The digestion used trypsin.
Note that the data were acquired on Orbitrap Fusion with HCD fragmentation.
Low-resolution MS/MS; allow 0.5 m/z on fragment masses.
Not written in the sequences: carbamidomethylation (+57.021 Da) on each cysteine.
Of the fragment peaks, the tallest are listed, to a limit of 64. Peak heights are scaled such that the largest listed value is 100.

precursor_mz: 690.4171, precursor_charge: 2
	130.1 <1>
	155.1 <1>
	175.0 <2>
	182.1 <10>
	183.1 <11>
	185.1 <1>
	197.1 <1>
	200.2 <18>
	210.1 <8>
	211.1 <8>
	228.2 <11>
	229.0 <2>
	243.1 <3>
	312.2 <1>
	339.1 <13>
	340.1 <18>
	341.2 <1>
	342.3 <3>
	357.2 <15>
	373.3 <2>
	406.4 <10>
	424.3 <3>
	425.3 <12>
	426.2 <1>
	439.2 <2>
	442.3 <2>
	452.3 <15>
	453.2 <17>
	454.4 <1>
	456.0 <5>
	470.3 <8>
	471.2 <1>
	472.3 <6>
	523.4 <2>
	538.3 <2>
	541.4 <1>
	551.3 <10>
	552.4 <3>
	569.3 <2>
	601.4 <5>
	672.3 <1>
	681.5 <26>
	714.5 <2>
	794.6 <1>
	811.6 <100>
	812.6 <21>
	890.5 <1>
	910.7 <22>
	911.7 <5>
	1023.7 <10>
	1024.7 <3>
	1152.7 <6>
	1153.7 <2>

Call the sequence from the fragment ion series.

Precursor at m/z 690.4171 and 2+, hence neutral mass 1378.820 Da.

Starting from water plus a proton (19.018), the y series reads from the C-terminus:
y1 175.0: +156.0 = R
y? 472.3: +297.3 = tentatively C(+57.02) + H, order unknown
y? 601.4: +129.1 = E
y? 811.6: +210.2 = tentatively L/I + P, order unknown
y? 910.7: +99.1 = V
y? 1023.7: +113.0 = L/I
y? 1152.7: +129.0 = E
From the last y ion to the whole peptide (MH+): 227.1 = tentatively A + R, or K/Q + V, or L/I + N, order unknown

Series: b; read from: N-terminus; start: a proton (1.007):
b2 228.2: +227.2 = tentatively A + R, or K/Q + V, or L/I + N, order unknown
b3 357.2: +129.0 = E
b4 470.3: +113.1 = L/I

That gives [227.2 Da]ELV[210.2 Da]E[297.3 Da]R; these steps do not settle the rest. Any L could be I.

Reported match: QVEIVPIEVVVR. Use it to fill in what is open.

227.2 Da is QV, whose residues add up to 227.127.
210.2 Da is PI, whose residues add up to 210.137.
297.3 Da is VVV, whose residues add up to 297.205.
Total: 1378.818 Da calculated, 1378.820 Da from the precursor.

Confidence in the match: very strong
Annotated peaks: 811.6 [y7] | 681.5 [p-H2O^2] | 910.7 [y8] | 812.6 [y7 M+1] | 340.1 [b3-NH3] | 200.2 [a2] | 453.2 [b4-NH3] | 357.2 [b3] | 452.3 [b4-H2O] | 339.1 [b3-H2O] | 228.2 [b2] | 1023.7 [y9] | 551.3 [b5-H2O] | 406.4 [y7^2] | 210.1 [b2-H2O] | 470.3 [b4] | 1152.7 [y10] | 472.3 [y4] | 601.4 [y5] | 911.7 [y8 M+1] | 456.0 [y8^2] | 1024.7 [y9 M+1] | 175.0 [y1] | 1153.7 [y10 M+1] | 471.2 [b4 M+1]